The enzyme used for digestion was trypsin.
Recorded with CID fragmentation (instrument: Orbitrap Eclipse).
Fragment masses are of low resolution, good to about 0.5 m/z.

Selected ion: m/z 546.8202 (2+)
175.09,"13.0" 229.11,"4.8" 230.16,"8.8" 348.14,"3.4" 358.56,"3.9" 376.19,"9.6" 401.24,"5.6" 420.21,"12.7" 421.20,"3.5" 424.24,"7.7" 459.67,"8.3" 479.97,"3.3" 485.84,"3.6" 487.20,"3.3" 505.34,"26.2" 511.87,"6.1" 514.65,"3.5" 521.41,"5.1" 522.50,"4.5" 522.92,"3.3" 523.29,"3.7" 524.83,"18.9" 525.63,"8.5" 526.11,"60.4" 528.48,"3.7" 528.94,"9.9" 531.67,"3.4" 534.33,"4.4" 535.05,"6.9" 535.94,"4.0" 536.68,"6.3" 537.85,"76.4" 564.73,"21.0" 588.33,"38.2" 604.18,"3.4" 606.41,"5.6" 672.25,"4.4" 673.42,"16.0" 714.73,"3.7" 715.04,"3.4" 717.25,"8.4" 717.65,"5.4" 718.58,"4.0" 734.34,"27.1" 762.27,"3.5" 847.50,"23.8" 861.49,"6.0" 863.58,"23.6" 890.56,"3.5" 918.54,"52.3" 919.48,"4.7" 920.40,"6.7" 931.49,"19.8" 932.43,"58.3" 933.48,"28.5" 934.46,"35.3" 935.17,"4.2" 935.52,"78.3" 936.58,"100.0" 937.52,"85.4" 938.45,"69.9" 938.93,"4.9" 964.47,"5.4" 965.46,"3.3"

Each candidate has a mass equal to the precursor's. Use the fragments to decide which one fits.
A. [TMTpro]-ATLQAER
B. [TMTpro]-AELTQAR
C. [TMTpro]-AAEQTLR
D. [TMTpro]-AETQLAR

D, peptide [TMTpro]-AETQLAR.

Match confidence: very high
Matched peaks:
- y1+, 175.09
- y2-NH3+, 229.11
- b1+, 376.19
- b2+, 505.34
- p-H2O++, 537.85
- y5+, 588.33
- b3+, 606.41
- y6+, 717.25
- b4+, 734.34
- b5+, 847.50
- a6+, 890.56
- b6+, 918.54
- b6+ isotope, 919.48